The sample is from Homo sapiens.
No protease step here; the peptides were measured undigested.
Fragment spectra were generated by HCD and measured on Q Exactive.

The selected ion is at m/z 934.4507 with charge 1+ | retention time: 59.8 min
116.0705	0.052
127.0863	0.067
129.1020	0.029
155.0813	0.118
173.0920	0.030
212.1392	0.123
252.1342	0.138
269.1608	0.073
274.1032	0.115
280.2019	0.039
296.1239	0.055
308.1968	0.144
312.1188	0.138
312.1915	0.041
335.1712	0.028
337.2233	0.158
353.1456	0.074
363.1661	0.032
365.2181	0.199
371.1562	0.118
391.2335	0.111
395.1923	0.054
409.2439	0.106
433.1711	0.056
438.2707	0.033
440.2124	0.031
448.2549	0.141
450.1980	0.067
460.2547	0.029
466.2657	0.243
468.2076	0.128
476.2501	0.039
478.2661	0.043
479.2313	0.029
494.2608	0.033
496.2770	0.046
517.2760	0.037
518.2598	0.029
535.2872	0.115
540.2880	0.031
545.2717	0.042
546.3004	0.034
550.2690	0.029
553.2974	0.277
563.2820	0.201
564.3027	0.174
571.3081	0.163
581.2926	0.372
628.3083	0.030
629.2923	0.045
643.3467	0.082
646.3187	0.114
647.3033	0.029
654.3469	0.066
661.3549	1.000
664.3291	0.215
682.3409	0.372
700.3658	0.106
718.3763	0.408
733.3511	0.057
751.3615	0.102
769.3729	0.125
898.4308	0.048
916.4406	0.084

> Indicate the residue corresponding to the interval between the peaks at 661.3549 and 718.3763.
gap=57.0214; residue=glycine (G); residue mass=57.0215

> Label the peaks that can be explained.
564.3027: y5
661.3549: y6
718.3763: y7
274.1032: b3
371.1562: b4
468.2076: b5
581.2926: b6
682.3409: b7
769.3729: b8
643.3467: y6-H2O
700.3658: y7-H2O
353.1456: b4-H2O
450.1980: b5-H2O
563.2820: b6-H2O
664.3291: b7-H2O
751.3615: b8-H2O
440.2124: a5
553.2974: a6
654.3469: a7
916.4406: parent-H2O
127.0863: internal GP-CO
155.0813: internal GP
252.1342: internal GPP
308.1968: internal PPL
312.1915: internal PLT
365.2181: internal GPPL
409.2439: internal PPLT
496.2770: internal PPLTS

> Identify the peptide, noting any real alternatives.
SEGPPLTSF - very strong, 99%

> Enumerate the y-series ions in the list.
y5, y6 and y7.

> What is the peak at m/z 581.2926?
Ion: b6. m/z: 581.2926. Corresponds to the first 6 residues (SEGPPL), charge 1+.

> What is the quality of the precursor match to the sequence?
The calculated m/z equals 934.4516; accordingly, the error equals -1.0 ppm.

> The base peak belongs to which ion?
m/z 661.3549 = y6; the last 6 residues (PPLTSF), charge 1+.